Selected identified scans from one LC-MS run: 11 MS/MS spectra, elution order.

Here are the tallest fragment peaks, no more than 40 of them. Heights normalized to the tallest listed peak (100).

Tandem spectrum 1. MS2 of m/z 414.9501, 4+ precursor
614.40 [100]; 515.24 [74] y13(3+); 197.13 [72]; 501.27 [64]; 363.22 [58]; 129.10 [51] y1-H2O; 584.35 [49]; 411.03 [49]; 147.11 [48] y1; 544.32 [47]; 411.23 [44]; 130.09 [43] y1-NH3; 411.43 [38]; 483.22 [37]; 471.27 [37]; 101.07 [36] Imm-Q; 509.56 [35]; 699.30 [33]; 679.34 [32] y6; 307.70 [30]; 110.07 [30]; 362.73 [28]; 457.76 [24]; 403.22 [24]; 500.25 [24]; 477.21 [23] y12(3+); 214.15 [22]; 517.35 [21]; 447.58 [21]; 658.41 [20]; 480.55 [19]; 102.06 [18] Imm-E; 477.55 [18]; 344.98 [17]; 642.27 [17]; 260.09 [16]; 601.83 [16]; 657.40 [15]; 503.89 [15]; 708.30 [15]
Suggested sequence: INFRSECQSSRSDK (fairly high, 90%)
Chemical formula: C66H109N23O25S | Organism: Mus musculus
Apparently also in the isolation window: GRGTVLLSGPRK (3+, m/z 414.25): b5 471.27, y5 544.32, b6 584.35, y6 657.40

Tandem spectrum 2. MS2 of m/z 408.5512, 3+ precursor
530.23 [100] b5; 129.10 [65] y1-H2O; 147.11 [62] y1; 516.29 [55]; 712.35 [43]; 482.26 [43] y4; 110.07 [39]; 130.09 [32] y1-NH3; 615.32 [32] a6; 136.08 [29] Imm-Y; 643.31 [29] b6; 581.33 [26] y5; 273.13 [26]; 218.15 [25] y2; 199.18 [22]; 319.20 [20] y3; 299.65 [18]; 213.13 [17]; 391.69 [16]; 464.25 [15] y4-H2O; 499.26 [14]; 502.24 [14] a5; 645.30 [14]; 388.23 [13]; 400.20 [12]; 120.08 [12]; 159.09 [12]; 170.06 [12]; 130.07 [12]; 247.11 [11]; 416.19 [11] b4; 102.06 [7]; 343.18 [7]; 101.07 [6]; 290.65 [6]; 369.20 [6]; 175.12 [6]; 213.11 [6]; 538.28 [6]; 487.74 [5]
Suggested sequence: RDGSNIVYTAK (high, 99%)
Chemical formula: C52H86N16O18 | Organism: Mus musculus

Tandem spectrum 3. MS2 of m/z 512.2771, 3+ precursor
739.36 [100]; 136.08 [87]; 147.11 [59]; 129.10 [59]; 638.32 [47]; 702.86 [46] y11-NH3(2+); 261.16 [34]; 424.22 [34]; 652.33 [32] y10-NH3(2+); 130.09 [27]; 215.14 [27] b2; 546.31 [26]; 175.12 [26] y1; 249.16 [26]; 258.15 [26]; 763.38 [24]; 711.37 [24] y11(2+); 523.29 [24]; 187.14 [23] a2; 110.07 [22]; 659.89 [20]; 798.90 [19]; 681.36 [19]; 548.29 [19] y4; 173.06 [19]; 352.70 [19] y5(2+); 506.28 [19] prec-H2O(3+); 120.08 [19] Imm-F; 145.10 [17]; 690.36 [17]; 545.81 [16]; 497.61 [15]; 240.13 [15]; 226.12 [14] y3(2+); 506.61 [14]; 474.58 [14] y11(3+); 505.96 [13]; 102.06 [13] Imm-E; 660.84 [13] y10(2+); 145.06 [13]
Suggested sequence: ITMTIRDRPFER (high, 99%)
Chemical formula: C66H111N21O19S | Organism: Mus musculus
Apparently also in the isolation window: DGLTDVYNK (2+, m/z 512.75): y1 147.11, b2 173.06, y2 261.16, y3 424.22, y4 523.29, y5 638.32, y6 739.36

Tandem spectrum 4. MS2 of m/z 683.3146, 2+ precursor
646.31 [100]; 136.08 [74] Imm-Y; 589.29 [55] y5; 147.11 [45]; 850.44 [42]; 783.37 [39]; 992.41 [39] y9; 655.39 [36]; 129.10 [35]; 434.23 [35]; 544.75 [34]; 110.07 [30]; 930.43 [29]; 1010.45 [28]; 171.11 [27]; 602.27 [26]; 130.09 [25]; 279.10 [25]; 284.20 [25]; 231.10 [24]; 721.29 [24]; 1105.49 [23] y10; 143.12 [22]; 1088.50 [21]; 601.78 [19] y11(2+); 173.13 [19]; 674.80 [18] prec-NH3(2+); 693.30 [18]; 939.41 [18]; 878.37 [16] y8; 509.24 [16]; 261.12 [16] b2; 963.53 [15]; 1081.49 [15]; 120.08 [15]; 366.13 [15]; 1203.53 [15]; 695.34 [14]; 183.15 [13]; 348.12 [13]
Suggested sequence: YPLNCADPTSER (fairly high, 90%)
Chemical formula: C57H88N16O21S | Organism: Mus musculus
Apparently also in the isolation window: GILAADESVGSM[Oxidation]AK (2+, m/z 682.84): y1 147.11, b2 171.11, b3 284.20, y5 509.24, y7 695.34, y9 939.41, y10 1010.45, y11 1081.49

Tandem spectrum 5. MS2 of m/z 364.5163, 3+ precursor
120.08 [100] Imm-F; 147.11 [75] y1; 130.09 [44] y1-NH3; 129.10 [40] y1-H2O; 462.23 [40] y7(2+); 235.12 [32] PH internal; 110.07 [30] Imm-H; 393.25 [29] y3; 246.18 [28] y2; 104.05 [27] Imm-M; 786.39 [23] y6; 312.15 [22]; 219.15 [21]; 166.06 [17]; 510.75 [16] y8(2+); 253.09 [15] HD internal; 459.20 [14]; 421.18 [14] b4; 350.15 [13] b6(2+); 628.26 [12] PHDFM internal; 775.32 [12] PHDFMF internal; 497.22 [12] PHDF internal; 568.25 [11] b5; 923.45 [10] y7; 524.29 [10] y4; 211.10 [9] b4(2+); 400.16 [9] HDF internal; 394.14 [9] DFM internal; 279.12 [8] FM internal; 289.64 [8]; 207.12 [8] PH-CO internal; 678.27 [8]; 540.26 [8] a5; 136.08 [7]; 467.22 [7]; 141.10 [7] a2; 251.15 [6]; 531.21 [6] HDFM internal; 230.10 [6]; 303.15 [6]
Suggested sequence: APHDFMFVK (high, 99%)
Chemical formula: C52H74N12O12S | Organism: Mus musculus

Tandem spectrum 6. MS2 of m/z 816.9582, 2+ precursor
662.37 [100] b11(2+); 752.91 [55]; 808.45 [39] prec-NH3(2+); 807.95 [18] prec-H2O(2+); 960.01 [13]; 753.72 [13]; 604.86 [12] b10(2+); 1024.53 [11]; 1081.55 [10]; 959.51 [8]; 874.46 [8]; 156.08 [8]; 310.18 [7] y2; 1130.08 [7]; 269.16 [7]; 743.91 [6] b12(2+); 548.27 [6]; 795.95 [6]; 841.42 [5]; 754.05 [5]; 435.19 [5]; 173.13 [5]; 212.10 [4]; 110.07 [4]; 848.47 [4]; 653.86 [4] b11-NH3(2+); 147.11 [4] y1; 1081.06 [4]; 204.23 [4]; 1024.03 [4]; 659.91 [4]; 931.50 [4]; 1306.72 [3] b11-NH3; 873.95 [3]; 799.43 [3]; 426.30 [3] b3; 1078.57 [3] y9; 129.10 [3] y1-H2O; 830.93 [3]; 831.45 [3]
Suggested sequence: RLREAVQLLEDYK (fairly high, 90%)
Chemical formula: C72H121N21O22 | Organism: Mus musculus

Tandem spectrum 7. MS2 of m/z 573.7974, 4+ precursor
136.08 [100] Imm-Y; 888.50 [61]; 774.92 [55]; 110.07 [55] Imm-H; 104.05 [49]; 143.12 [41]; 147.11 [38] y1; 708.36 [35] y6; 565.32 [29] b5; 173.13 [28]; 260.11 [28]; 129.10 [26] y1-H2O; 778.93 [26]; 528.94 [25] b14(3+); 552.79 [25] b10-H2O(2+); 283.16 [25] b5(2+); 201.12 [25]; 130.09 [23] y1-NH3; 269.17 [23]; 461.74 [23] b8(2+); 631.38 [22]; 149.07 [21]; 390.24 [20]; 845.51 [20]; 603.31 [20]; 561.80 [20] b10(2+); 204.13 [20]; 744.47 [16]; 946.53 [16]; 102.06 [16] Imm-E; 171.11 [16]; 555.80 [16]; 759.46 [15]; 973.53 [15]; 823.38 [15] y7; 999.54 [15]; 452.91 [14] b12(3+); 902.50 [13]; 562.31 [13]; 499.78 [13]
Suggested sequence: RVATHLEDLSPHLDPTAYEK (fairly high, 90%)
Chemical formula: C101H158N28O33 | Organism: Mus musculus

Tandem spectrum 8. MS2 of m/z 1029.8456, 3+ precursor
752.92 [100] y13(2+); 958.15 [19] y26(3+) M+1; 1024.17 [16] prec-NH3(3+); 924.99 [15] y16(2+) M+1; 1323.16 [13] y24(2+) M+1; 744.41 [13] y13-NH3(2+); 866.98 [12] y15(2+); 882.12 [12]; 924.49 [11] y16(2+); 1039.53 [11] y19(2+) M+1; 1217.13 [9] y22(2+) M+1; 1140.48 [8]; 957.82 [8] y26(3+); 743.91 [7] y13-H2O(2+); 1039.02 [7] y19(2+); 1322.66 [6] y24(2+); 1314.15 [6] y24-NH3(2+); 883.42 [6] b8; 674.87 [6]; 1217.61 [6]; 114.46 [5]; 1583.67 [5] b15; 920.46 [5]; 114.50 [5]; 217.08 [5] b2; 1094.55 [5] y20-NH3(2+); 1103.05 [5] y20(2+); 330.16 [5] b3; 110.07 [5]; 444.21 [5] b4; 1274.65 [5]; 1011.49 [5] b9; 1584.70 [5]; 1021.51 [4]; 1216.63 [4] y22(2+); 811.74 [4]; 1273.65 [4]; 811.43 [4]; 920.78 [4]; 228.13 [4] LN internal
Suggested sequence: TDLNPDNLQGGDDLDPNYVLSSRVRTGR (fairly high, 90%)
Chemical formula: C128H207N41O48 | Organism: Mus musculus

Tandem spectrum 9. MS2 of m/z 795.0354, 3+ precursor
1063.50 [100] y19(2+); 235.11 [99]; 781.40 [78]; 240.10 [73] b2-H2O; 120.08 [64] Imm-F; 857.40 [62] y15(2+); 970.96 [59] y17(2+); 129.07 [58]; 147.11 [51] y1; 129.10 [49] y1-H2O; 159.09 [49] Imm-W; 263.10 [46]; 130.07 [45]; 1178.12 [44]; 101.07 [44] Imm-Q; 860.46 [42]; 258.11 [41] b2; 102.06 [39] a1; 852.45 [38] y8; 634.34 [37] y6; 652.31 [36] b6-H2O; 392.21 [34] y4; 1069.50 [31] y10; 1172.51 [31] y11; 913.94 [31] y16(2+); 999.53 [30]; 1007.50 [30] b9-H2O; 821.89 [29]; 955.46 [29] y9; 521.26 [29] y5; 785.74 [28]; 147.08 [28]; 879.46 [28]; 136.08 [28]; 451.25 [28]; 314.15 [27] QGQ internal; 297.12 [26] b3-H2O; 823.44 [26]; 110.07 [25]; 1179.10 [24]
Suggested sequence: EQGQNLARQWCNCAFLESSAK (high, 99%)
Chemical formula: C100H155N31O33S2

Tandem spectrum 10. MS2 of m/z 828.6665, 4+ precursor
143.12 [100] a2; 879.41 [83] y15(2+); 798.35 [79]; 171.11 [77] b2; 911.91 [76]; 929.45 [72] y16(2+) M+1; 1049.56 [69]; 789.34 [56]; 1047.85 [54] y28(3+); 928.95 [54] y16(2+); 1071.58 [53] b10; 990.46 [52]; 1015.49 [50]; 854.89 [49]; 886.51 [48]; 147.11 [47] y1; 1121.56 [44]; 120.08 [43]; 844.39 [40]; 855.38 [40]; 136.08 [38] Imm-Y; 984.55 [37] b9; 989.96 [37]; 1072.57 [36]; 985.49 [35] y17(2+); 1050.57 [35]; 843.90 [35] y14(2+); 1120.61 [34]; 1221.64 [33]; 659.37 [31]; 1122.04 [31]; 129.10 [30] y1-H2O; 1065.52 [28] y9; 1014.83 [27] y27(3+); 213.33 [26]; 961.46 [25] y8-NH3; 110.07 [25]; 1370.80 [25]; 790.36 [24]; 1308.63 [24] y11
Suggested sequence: AVVSQRLTESPCALVASQYGWSGNMERIMK (fairly high, 90%)
Chemical formula: C142H231N41O44S3 | Organism: Mus musculus

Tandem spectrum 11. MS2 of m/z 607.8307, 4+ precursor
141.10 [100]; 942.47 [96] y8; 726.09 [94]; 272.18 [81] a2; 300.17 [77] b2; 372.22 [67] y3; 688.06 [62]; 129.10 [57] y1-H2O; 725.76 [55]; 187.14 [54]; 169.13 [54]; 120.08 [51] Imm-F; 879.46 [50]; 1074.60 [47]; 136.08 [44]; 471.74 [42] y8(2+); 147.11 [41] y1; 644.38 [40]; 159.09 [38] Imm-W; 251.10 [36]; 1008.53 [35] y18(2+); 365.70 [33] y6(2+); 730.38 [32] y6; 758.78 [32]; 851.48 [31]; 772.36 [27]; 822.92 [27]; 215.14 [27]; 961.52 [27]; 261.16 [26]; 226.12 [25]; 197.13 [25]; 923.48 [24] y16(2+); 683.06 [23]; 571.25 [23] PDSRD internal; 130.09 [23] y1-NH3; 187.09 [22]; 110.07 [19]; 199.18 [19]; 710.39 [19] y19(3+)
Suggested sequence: IWLGLFDARTSLIPDSRDPQK (fairly high, 90%)
Chemical formula: C110H174N30O32 | Organism: Mus musculus

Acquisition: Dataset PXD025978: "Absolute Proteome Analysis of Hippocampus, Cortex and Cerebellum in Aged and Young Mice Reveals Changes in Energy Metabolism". Sample: Mus musculus. Label-free total protein approach proteomics comparing young (1 month) and aged (22 month) mouse brains. Hippocampus, frontal cortex and cerebellum from five animals per age group were analysed to assess age-related changes in energy metabolism and neurotransmission proteins. Recorded for this sample: strain: C57BL/10J; extract: SDS lysate, MED FASP LysC and trypsin digest. enzyme=trypsin. Fragment spectra were generated by HCD and measured on Q Exactive HF.